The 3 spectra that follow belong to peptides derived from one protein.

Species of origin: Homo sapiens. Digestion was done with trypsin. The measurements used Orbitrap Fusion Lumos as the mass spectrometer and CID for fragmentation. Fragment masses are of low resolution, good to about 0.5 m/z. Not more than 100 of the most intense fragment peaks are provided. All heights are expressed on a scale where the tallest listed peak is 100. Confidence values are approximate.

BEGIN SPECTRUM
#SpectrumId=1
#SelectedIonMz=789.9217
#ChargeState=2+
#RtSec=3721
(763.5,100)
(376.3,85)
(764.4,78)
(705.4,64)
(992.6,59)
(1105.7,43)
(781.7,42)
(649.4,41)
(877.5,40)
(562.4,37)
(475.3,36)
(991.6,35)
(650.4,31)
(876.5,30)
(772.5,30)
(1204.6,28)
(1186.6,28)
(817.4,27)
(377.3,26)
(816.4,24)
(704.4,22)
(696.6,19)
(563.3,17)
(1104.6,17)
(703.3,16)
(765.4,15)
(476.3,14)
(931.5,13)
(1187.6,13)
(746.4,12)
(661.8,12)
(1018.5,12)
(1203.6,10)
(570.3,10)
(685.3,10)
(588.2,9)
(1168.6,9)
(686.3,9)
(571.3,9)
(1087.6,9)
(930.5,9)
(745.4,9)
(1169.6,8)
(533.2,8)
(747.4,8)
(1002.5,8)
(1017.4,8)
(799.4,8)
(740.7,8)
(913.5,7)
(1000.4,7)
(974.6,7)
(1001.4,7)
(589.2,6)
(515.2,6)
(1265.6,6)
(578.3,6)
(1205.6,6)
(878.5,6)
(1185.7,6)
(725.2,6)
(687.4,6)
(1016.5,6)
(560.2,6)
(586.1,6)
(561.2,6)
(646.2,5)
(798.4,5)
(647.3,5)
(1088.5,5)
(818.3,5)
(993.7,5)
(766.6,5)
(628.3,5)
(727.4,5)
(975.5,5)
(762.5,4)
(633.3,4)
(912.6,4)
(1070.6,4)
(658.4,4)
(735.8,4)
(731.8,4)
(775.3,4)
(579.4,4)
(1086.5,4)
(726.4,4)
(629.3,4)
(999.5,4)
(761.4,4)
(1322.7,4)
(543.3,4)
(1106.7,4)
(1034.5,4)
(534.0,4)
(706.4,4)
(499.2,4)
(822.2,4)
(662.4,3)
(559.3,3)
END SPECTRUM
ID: VASGC(cam)LDINSSVK(tmt) (0.99)
Peak identities: 376.3 (y1), 377.3 (y1 iso1), 475.3 (y2), 476.3 (y2 iso1), 562.4 (y3), 563.3 (y3 iso1), 570.3 (b6-H2O), 588.2 (b6), 649.4 (y4), 685.3 (b7-H2O), 703.3 (b7), 745.4 (y5-H2O), 746.4 (y5-NH3), 763.5 (y5), 798.4 (b8-H2O), 816.4 (b8), 876.5 (y6), 913.5 (b9-NH3), 930.5 (b9), 974.6 (y7-NH3), 975.5 (y7-NH3 iso1), 991.6 (y7), 999.5 (b10-H2O), 1000.4 (b10-NH3), 1017.4 (b10), 1087.6 (b11-NH3 or y8-NH3), 1104.6 (y8), 1186.6 (b12-NH3), 1187.6 (b12-NH3 iso1), 1203.6 (b12)

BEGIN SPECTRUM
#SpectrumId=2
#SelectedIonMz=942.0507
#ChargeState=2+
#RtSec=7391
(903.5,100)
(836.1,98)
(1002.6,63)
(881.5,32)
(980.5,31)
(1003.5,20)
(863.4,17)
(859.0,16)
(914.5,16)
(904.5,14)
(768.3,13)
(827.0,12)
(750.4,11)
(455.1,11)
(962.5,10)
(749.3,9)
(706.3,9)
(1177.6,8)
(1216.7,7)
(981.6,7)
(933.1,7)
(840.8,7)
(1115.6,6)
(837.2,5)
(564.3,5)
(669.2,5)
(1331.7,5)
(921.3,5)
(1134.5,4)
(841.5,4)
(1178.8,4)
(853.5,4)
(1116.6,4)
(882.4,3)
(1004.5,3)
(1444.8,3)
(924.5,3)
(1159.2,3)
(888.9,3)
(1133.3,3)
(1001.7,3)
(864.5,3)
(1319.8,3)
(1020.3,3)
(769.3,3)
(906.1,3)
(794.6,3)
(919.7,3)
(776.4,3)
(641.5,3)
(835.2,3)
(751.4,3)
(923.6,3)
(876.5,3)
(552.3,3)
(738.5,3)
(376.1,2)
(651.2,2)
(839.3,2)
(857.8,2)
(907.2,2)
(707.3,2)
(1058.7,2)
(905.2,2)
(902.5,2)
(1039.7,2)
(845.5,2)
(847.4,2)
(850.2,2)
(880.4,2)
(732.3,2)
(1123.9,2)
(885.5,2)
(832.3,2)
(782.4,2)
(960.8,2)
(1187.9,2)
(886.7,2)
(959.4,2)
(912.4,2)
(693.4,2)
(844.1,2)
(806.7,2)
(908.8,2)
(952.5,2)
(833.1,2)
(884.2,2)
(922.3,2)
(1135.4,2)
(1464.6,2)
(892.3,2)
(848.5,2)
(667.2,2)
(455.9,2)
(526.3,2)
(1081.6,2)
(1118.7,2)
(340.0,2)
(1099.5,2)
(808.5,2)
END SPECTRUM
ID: LVPELDTIVPLESTK(tmt) (0.99)
Peak identities: 376.1 (y1), 552.3 (b5), 564.3 (y3), 693.4 (y4), 750.4 (b7-H2O), 751.4 (b7-H2O iso1), 768.3 (b7), 769.3 (b7 iso1), 827.0 (y13-H2O²⁺), 836.1 (y13²⁺), 863.4 (b8-H2O), 864.5 (b8-H2O iso1), 881.5 (b8), 882.4 (b8 iso1), 903.5 (y6), 904.5 (y6 iso1), 933.1 (precursor-H2O²⁺), 962.5 (b9-H2O), 980.5 (b9), 981.6 (b9 iso1), 1002.6 (y7), 1003.5 (y7 iso1), 1115.6 (y8), 1116.6 (y8 iso1), 1216.7 (y9), 1319.8 (b12), 1331.7 (y10), 1444.8 (y11)

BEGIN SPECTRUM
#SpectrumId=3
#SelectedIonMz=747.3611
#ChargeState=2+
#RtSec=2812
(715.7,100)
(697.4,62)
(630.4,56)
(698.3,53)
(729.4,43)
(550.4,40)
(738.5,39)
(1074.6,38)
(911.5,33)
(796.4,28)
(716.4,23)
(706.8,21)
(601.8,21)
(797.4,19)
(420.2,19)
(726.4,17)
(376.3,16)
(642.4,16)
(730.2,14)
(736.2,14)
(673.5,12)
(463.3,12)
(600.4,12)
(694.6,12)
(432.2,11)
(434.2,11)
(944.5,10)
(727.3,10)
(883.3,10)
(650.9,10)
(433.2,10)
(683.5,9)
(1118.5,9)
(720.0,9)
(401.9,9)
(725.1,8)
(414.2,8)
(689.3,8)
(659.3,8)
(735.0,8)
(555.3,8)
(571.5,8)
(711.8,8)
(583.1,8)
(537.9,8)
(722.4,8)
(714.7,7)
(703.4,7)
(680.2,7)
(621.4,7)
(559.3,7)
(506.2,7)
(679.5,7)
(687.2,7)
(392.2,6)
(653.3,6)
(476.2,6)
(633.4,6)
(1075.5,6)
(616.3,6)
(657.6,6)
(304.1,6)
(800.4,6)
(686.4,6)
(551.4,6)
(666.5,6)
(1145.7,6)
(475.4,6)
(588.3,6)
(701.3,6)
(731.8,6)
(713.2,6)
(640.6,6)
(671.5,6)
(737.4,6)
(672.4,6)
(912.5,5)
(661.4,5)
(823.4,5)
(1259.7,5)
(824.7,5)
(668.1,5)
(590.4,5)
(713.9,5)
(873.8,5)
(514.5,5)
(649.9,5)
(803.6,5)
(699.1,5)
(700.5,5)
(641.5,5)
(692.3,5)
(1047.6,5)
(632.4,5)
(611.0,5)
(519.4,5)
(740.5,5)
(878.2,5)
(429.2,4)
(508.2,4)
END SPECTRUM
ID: AYGGAYDVM(ox)SSK(tmt) (0.99)
Peak identities: 376.3 (y1), 392.2 (a5), 420.2 (b5), 463.3 (y2), 550.4 (y3), 551.4 (y3 iso1), 555.3 (a6), 601.8 (y9²⁺), 630.4 (y10²⁺), 679.5 (y4-H2O), 697.4 (y4), 738.5 (precursor-H2O²⁺), 796.4 (y5), 797.4 (b8), 911.5 (y6), 912.5 (y6 iso1), 944.5 (b9), 1074.6 (y7), 1075.5 (y7 iso1), 1118.5 (b11), 1145.7 (y8), 1259.7 (y10)

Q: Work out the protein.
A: Propionyl-CoA carboxylase beta chain, mitochondrial (PCCB, P05166).

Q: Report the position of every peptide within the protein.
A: LVPELDTIVPLESTK (298-312), VASGCLDINSSVK (361-373), AYGGAYDVMSSK (434-445).

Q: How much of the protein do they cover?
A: 7% of the sequence (40 out of 539 residues).